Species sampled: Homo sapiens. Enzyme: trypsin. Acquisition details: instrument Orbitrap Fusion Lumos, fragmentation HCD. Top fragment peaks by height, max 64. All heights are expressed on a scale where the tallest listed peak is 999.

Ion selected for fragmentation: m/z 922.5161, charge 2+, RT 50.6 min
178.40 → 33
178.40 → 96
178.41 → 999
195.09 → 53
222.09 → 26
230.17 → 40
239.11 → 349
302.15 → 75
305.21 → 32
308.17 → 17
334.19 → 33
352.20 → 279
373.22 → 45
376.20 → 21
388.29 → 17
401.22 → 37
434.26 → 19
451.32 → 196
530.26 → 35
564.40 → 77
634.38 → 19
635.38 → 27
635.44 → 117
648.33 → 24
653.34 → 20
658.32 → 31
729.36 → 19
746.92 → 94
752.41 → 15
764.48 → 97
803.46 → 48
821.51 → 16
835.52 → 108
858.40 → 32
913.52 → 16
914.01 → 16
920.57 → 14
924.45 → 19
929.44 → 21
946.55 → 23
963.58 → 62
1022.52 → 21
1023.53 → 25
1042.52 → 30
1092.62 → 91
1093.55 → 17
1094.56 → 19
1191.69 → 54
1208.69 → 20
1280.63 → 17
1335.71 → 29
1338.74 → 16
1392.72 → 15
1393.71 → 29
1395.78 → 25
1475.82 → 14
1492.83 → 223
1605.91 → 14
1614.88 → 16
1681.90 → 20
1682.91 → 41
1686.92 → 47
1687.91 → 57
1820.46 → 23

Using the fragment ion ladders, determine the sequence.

Neutral precursor mass: 1843.018 Da, from m/z 922.5161 at charge 2+.

y ions: C-terminus first, starting mass water plus a proton (19.018):
y1 451.32: +432.30 = K(+304.21)
y2 564.40: +113.08 = L/I
y3 635.44: +71.04 = A
y4 764.48: +129.04 = E
y5 835.52: +71.04 = A
y6 963.58: +128.06 = Q
y7 1092.62: +129.04 = E
y8 1191.69: +99.07 = V
y10 1395.78: +204.09 = possibly F + G (order not shown)
y11 1492.83: +97.05 = P
y12 1605.91: +113.08 = L/I
Final y -> MH+: 238.11 = possibly H + T (order not shown)

b ladder (N-terminus first), start = proton (1.007):
b2 239.11: +238.10 = possibly H + T (order not shown)
b3 352.20: +113.09 = L/I
b ion 653.34: +301.14 = unidentified residues
b ion 752.41: +99.07 = V
b ion 1280.63: +528.22 = unidentified residues
b ion 1393.71: +113.08 = L/I
Gap from the last b ion to MH+ - H2O: 432.30 = K(+304.21)

Result: (238.10 Da)LP(204.09 Da)VEQAEALK(tmtpro), incomplete where a mass is shown. Mass does not tell L from I, so L stands for either.

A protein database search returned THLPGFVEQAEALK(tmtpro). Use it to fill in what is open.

TH weighs 238.107, for the gap of 238.10.
GF weighs 204.090, for the gap of 204.09.
Total: 1843.016 Da calculated, 1843.018 Da from the precursor.

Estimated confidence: 0.99
Fragment matches: {"239.11": "b2", "302.15": "internal PGF", "305.21": "whole tag", "334.19": "b3-H2O", "352.20": "b3", "401.22": "internal PGFV", "451.32": "y1", "530.26": "internal PGFVE", "564.40": "y2", "635.44": "y3", "653.34": "b6", "658.32": "internal PGFVEQ", "746.92": "y11++", "752.41": "b7", "764.48": "y4", "803.46": "y12++", "835.52": "y5", "913.52": "prec-H2O++", "914.01": "prec-NH3++", "946.55": "y6-NH3", "963.58": "y6", "1092.62": "y7", "1191.69": "y8", "1280.63": "b12", "1393.71": "b13", "1395.78": "y10", "1475.82": "y11-NH3", "1492.83": "y11", "1605.91": "y12"}